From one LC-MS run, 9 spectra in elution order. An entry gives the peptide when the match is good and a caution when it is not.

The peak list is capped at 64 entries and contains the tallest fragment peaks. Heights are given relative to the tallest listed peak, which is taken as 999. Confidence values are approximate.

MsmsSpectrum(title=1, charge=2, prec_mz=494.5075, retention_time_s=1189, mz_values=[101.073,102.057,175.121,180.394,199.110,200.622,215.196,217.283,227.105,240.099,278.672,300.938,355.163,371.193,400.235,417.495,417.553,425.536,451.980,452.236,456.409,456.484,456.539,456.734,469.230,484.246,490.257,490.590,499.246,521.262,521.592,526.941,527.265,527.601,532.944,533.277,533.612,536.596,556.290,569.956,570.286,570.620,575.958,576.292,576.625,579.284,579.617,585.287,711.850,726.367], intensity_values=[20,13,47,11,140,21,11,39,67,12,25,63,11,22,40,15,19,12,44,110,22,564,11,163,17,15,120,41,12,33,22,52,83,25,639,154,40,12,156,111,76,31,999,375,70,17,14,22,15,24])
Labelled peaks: -
Match: unassigned

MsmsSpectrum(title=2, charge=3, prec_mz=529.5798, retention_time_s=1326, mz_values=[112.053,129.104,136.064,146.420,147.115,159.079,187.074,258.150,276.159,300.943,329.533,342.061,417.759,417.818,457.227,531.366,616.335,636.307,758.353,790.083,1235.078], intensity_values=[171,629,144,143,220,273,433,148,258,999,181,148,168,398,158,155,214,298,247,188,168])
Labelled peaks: -
Match: no reliable match

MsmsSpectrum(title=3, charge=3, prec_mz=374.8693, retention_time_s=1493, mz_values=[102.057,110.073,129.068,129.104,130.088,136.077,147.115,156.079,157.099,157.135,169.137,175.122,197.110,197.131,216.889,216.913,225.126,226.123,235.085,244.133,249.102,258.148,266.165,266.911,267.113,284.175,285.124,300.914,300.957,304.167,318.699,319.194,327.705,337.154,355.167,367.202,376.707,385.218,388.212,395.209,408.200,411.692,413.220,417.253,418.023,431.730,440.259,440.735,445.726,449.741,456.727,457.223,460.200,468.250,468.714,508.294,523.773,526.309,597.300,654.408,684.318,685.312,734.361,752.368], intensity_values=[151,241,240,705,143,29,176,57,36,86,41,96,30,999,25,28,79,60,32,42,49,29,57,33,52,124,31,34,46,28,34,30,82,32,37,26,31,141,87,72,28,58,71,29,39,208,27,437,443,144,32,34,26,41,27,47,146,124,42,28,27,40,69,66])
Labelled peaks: -
Match: no reliable match

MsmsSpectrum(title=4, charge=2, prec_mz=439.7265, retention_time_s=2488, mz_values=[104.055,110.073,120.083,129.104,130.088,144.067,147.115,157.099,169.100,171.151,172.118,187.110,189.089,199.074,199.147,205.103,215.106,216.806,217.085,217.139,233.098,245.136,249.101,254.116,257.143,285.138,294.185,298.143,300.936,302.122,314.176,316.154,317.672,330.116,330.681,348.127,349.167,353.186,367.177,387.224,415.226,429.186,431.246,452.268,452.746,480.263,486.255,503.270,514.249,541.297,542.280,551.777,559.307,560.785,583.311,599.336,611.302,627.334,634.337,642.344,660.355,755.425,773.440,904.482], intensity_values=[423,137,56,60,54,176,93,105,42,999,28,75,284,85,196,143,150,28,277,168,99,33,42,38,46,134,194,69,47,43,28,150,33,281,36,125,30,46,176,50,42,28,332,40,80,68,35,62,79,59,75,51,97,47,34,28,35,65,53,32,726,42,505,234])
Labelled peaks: -
Match: unknown

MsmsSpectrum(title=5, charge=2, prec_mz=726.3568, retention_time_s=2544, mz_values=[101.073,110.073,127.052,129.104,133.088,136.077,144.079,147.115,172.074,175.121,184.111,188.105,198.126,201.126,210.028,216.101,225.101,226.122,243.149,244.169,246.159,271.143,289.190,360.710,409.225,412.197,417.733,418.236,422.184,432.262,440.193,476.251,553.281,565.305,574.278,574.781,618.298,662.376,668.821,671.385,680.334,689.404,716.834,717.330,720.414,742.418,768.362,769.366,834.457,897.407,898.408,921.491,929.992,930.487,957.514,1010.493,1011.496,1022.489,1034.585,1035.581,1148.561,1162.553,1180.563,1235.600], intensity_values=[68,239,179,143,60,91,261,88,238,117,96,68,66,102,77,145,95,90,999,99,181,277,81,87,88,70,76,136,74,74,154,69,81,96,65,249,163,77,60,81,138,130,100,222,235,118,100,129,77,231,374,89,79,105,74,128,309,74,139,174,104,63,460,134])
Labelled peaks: -
Match: no peptide assigned

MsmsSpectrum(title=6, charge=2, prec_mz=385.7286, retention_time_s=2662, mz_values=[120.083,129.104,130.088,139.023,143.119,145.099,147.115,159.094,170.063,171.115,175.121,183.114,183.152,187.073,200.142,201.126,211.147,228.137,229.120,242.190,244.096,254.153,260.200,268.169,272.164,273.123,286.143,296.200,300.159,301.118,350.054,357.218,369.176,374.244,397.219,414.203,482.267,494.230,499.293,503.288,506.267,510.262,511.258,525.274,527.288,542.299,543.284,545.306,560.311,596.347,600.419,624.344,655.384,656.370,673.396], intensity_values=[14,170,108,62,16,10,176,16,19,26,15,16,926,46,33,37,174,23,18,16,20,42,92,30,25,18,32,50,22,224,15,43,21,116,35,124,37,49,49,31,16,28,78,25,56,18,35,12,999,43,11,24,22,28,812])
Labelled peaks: 129.104 -> y1-18; 130.088 -> y1-17; 147.115 -> y1; 187.073 -> b2; 242.190 -> y2-18; 260.200 -> y2; 272.164 -> a3; 300.159 -> b3; 414.203 -> b4; 494.230 -> b5-17; 511.258 -> b5; 596.347 -> a6; 624.344 -> b6
Match: EGLNPLK
Assignment confidence: outside chance, 35%
Other possibilities: IGENPIK, outside chance, 25%
More than one peptide fits the precursor and some of the fragments.

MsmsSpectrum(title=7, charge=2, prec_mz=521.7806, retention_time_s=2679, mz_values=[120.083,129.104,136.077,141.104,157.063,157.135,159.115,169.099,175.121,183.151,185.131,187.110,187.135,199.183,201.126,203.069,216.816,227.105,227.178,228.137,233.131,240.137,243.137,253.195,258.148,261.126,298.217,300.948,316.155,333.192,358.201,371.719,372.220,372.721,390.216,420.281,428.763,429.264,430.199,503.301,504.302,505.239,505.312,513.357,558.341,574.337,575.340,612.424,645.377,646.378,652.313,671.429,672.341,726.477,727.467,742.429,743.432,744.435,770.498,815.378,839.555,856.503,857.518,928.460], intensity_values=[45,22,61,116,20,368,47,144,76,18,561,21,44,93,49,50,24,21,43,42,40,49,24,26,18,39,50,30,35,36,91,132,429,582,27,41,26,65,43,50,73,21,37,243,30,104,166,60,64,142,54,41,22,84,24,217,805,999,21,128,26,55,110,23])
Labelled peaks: -
Match: no peptide assigned

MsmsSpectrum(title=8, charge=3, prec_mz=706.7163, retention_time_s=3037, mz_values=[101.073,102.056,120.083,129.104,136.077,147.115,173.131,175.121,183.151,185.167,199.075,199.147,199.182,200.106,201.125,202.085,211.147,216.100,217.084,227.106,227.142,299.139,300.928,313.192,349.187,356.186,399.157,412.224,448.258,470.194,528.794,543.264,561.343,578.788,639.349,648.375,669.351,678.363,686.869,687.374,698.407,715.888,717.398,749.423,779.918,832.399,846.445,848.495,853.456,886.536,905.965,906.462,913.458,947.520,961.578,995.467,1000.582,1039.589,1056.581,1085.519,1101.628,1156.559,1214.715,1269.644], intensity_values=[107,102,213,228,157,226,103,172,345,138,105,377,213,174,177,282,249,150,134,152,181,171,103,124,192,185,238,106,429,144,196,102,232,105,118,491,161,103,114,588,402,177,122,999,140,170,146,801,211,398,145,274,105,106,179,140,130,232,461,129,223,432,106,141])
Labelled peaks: -
Match: no peptide assigned

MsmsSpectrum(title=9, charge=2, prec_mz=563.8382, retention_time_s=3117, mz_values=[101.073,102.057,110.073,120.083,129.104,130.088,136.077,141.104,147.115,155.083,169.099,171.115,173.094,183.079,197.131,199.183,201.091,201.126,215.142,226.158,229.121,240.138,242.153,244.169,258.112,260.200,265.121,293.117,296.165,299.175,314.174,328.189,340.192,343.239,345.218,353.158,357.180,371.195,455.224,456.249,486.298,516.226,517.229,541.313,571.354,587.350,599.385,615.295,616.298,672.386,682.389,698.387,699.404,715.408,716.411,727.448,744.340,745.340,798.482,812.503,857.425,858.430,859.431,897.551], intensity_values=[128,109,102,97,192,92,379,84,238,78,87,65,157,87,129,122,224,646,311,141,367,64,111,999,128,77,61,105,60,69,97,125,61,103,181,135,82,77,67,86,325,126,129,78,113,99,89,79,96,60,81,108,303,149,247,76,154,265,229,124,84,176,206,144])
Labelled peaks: -
Match: no peptide assigned

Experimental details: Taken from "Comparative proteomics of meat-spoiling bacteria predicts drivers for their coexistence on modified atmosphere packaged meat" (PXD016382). Recorded for this sample: material: bacterial cells; medium: meat simulation medium; time: exponential growth phase. The protease used was trypsin. How were the spectra acquired? On Q Exactive HF-X, using HCD.